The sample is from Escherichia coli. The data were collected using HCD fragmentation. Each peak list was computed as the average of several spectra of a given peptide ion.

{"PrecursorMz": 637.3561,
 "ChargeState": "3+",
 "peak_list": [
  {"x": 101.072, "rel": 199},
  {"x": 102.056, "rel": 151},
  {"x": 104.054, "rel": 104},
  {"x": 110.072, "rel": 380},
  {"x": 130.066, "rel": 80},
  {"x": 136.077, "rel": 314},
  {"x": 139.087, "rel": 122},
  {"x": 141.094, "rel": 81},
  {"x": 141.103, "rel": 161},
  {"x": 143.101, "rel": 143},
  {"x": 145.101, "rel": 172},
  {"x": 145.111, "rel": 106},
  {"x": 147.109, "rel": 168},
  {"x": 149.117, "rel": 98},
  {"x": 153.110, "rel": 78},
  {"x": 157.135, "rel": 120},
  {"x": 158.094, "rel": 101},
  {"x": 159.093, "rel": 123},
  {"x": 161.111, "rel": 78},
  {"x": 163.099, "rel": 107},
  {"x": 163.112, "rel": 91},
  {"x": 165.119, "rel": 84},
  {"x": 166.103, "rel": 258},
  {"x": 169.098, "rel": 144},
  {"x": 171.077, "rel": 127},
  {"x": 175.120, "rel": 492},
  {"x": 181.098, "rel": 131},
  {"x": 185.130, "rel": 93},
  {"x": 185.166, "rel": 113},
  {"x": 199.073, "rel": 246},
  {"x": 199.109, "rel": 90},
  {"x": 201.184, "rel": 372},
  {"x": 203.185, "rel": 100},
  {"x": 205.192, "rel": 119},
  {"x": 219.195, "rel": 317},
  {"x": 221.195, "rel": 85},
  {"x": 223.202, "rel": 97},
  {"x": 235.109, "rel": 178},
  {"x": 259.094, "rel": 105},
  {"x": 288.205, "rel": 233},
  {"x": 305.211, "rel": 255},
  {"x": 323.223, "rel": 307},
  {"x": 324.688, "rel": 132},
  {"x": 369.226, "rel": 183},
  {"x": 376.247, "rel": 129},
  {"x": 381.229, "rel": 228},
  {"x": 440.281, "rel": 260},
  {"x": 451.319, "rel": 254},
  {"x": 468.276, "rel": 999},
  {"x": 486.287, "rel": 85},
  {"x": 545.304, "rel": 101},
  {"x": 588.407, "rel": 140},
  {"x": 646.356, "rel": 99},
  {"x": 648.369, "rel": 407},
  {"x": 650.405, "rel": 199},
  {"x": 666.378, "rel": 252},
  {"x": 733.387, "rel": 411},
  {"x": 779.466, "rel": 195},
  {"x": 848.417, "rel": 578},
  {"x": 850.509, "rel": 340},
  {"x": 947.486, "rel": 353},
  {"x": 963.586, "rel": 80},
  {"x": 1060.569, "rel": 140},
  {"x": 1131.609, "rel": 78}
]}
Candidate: [iTRAQ8plex]-YPTLALVDSTQELR (near certain, 99%)
Formula: C78[13C]7H140N21[15N]O27
Monoisotopic mass: 1909.0463 Da
Share of listed intensity explained: 52%
Backbone bonds with an ion: 11 of 13
From protein: 1-deoxy-D-xylulose-5-phosphate synthase (dxs, P77488)
Order not fixed by the main ion series: P2-T3, Q11-E12
Peak labels: {"101.072": "immonium Q", "102.056": "immonium E", "136.077": "immonium Y", "157.135": "internal-LA-CO", "158.094": "y1-NH3", "175.120": "y1", "181.098": "internal-PT-H2O", "185.130": "internal-LA", "199.109": "internal-PT", "288.205": "y2", "305.211": "cleaved tag", "440.281": "a1", "468.276": "b1", "545.304": "y4", "646.356": "y5", "648.369": "b3-H2O", "666.378": "b3", "733.387": "y6", "779.466": "b4", "848.417": "y7", "850.509": "b5", "947.486": "y8", "963.586": "b6", "1060.569": "y9", "1131.609": "y10"}